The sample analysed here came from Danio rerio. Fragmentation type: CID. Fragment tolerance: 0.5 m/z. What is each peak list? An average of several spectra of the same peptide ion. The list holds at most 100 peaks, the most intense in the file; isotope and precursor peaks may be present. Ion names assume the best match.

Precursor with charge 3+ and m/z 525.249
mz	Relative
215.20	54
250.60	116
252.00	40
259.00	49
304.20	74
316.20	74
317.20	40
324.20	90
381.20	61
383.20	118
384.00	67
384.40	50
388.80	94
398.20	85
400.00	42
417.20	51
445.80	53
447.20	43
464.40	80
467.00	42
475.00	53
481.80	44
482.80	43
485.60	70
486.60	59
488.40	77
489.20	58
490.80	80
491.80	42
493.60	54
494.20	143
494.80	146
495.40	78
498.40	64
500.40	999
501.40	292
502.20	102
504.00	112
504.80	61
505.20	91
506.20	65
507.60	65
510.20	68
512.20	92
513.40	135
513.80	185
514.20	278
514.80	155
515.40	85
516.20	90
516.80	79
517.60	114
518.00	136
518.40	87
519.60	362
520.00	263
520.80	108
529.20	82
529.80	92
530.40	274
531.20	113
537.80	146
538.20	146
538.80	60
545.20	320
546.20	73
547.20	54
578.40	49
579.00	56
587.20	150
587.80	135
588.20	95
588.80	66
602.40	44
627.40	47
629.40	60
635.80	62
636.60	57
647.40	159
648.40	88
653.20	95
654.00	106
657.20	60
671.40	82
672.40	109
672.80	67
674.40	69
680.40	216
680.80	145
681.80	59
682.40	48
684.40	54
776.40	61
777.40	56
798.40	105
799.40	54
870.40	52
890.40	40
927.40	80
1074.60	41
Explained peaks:
m/z 304.20: y2 +ER
m/z 500.40: y4 +PV
m/z 647.40: y5 +M(+15.99)
m/z 324.20: y5²⁺
m/z 776.40: y6 +E
m/z 388.80: y6²⁺
m/z 890.40: y7 +N
m/z 445.80: y7²⁺
m/z 494.20: y8²⁺ +P
m/z 680.40: y11²⁺ +WEG
m/z 215.20: b2 +IT
m/z 530.40: b4 +WE
m/z 684.40: b6 +GP
m/z 798.40: b7 +N
m/z 927.40: b8 +E
m/z 464.40: b8²⁺
m/z 1074.60: b9 +M(+15.99)
m/z 537.80: b9²⁺
m/z 629.40: y5-H2O
m/z 383.20: b3-H2O
m/z 587.20: b5 or y10²⁺
m/z 519.60: parent-H2O³⁺
m/z 501.40: y4 iso1
m/z 648.40: y5 iso1
m/z 799.40: b7 iso1
Shortlist:
- ITWEGPNEM(+15.99)PVER | 99%
Modified residues: oxidation on M9
Elemental formula: C68H104N18O23S
Calculated monoisotopic mass: 1572.7242 Da
Share of listed intensity explained: 37%
Order not fixed by the main ion series: I1-T2, W3-E4, P10-V11, E12-R13